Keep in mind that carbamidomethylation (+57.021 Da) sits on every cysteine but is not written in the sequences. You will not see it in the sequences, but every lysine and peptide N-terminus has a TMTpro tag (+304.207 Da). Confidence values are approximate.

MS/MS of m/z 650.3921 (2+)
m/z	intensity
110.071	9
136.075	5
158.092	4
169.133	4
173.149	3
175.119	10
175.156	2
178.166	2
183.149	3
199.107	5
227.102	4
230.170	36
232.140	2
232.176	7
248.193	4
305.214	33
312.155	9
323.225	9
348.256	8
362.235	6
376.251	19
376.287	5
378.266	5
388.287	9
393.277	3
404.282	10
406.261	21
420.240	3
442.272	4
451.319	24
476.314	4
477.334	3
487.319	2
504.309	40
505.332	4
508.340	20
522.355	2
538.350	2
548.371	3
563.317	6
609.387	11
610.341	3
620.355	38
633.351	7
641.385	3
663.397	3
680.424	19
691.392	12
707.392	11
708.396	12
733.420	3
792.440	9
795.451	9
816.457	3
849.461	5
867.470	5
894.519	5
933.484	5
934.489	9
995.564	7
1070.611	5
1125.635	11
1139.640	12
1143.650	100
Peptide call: TVDATGK
Confidence: 99%
Modifications: only the fixed ones
Calculated mass: 1298.7691 Da
Error: +0.4 ppm
Intensity explained: 34%
Protein: U4/U6 small nuclear ribonucleoprotein Prp3 (Prpf3, Q922U1)
Fragment assignments:
451.32	y1
508.34	y2
609.39	y3
680.42	y4
795.45	y5
894.52	y6
406.26	b1
505.33	b2
620.36	b3
691.39	b4
792.44	b5
849.46	b6
663.40	y4-NH3
487.32	b2-H2O
378.27	a1
477.33	a2
641.39	prec-H2O²⁺
305.21	cleaved tag

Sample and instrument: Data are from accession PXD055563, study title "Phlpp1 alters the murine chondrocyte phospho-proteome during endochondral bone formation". Biological source: Mus musculus. Cleaved with trypsin. Spectra were acquired on Orbitrap Fusion Lumos.